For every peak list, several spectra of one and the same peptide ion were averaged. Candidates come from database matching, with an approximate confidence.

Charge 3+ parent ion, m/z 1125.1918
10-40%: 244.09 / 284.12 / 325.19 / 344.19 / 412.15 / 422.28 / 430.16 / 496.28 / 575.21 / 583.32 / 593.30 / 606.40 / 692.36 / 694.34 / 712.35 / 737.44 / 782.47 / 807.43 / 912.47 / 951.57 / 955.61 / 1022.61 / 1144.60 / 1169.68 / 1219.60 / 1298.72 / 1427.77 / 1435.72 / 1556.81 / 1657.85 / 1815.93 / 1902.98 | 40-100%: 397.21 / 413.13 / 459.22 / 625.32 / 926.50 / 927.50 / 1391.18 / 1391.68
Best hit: QDADYPFVDWSFSGTTEEEFATLMAIFKK
Certainty: 99%
Not ruled out: -
Modifications: none
Elemental formula: C156H221N33O49S
Share of listed intensity explained: 49%
Cleavages seen: 16 of 28
Residues whose order the peaks leave open: Q1-D2, A3-D4, P6-V8, D9-F12, G14-T15, T22-L23, A25-I26, F27-K29
Peaks accounted for: b2 244.09 | b4-18 412.15 | b4-17 413.13 | y3 422.28 | b4 430.16 | int PFVD 459.22 | b5-18 575.21 | y5 606.40 | y6 737.44 | y8 951.57 | y9 1022.61 | y10 1169.68 | y21(2+) 1219.60 | y11 1298.72 | y24(2+) 1391.18 | y24(2+) iso1 1391.68 | y12 1427.77 | y13 1556.81 | y14 1657.85 | y16 1815.93 | y17 1902.98

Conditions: This one is from Escherichia coli. Frag. method: HCD.